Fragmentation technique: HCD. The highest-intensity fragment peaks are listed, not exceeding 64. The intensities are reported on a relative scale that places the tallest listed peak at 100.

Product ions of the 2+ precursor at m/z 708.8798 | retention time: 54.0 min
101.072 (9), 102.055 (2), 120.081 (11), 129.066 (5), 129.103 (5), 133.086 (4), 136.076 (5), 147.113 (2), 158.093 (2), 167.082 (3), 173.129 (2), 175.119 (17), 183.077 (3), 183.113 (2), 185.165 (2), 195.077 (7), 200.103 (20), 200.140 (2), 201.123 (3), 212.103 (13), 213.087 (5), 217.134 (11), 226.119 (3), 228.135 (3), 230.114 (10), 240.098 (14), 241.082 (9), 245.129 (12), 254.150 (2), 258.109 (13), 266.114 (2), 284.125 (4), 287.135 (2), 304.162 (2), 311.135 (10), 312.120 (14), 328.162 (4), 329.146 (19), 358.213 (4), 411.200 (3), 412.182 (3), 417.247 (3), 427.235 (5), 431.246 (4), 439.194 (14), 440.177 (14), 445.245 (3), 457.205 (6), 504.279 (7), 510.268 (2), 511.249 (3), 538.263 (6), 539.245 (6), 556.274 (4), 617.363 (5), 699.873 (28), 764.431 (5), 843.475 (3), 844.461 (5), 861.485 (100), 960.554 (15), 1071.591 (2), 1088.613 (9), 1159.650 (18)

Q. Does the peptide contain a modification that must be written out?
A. Negative.

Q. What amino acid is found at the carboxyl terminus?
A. R, arginine.

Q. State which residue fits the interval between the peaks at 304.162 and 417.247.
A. Subtraction gives 113.085, which matches the residue mass of leucine or isoleucine (L/I) (113.084).

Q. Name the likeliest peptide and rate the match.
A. QEAQVPFLSLER - 99%

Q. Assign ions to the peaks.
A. 175.119 y1, 304.162 y2, 417.247 y3, 504.279 y4, 617.363 y5, 764.431 y6, 861.485 y7, 431.246 y7++, 960.554 y8, 1088.613 y9, 1159.650 y10, 258.109 b2, 329.146 b3, 457.205 b4, 556.274 b5, 158.093 y1-NH3, 287.135 y2-NH3, 843.475 y7-H2O, 844.461 y7-NH3, 1071.591 y9-NH3, 240.098 b2-H2O, 241.082 b2-NH3, 311.135 b3-H2O, 312.120 b3-NH3, 439.194 b4-H2O, 440.177 b4-NH3, 538.263 b5-H2O, 539.245 b5-NH3, 101.072 a1, 230.114 a2, 699.873 precursor-H2O++, 173.129 LS-CO internal, 183.113 LS-H2O internal, 200.103 AQ internal, 200.140 QV-CO internal, 201.123 LS internal, 217.134 PF-CO internal, 228.135 QV internal, 245.129 PF internal, 358.213 PFL internal, 445.245 PFLS internal, 102.055 immonium E, 120.081 immonium F